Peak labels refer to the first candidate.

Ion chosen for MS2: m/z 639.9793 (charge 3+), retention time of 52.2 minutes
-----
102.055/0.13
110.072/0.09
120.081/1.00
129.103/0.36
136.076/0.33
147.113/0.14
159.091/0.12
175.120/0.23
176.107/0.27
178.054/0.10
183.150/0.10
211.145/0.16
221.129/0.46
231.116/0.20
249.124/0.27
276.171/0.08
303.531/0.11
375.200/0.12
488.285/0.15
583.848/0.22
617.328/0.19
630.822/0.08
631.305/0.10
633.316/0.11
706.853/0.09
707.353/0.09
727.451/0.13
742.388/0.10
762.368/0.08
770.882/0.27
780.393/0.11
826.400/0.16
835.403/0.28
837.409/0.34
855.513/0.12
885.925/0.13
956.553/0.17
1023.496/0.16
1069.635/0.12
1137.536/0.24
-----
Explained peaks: 175.12 y(1), 375.20 y(3), 488.29 y(4), 617.33 y(5), 780.39 y(6), 837.41 y(7), 1023.50 y(8), 1137.54 y(9), 633.32 y(10)(2+), 706.85 y(11)(2+), 770.88 y(13)(2+), 835.40 y(14)(2+), 885.93 y(15)(2+), 249.12 b(2), 826.40 y(14)-18(2+), 231.12 b(2)-18, 221.13 a(2), 276.17 internal FK, 102.06 Imm-E, 120.08 Imm-F, 136.08 Imm-Y, 159.09 Imm-W, 707.35 y(11)(2+) isotope
Candidates, best first:
1. FTEGAFKNWGYELAER [firm]
Elemental formula: C89H124N22O26
Precursor mass error: +5.4 ppm
Cleavages seen: 13 of 15
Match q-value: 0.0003
Source protein: Isocitrate dehydrogenase [NADP] (icd, A0ABT6TD27)
Residues: 236-251
Observed mass: 1916.916 Da

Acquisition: The specimen is from Cohnella sp. Culture supernatants in LDS buffer, short NuPAGE run, in-gel trypsin digestion; nanoLC C18 110 min gradient on Q Exactive HF-X, positive DDA HCD; MaxQuant LFQ. The sample was digested using trypsin. For these spectra the fragmentation method was HCD.